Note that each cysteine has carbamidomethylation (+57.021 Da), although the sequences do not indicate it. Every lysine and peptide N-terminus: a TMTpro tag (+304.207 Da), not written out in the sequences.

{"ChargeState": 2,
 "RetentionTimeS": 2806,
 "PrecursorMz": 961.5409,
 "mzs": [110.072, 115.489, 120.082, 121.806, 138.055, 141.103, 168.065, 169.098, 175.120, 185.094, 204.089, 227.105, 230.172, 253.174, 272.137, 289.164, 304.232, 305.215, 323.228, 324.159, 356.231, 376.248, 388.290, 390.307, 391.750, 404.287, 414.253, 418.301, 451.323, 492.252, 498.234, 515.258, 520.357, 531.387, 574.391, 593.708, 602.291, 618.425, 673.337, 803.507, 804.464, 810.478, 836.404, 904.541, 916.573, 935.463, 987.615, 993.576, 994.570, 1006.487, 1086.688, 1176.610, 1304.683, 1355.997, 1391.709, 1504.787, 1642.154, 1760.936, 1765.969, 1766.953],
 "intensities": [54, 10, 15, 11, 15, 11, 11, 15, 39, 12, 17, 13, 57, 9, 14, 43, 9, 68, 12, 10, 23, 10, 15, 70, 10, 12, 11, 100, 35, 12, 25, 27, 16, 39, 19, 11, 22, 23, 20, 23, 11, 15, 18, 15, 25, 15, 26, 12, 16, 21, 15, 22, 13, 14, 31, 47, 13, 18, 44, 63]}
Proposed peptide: LLSQGLAVYASPENR - 0.99
PTMs: only the fixed ones; Chemical formula: C79[13C]7H141N21[15N]2O26; Monoisotopic mass: 1921.0594 Da; Bond coverage: 13 of 14; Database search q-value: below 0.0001; Source protein: Large ribosomal subunit protein bL9m (Mrpl9, Q99N94); Position in protein: 120-134; Taxon: Mus musculus; Neutral mass: 1921.067 Da
Peak identities: y1+ 175.120, y2+ 289.164, y4+ 515.258, y5+ 602.291, y6+ 673.337, y7+ 836.404, y8+ 935.463, y9+ 1006.487, y11+ 1176.610, y12+ 1304.683, y13+ 1391.709, y14+ 1504.787, b1+ 418.301, b2+ 531.387, b3+ 618.425, b5+ 803.507, b6+ 916.573, b7+ 987.615, b8+ 1086.688, y2-NH3+ 272.137, y4-NH3+ 498.234, a1+ 390.307, int. SP 185.094, int. PE 227.105, cleaved tag 305.215

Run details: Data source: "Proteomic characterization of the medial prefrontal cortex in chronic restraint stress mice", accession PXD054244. Sampled organism(s): Mus musculus. Conditions of this sample: material: medial prefrontal cortex. Proteins were digested with trypsin. Instrument | Orbitrap Fusion Lumos.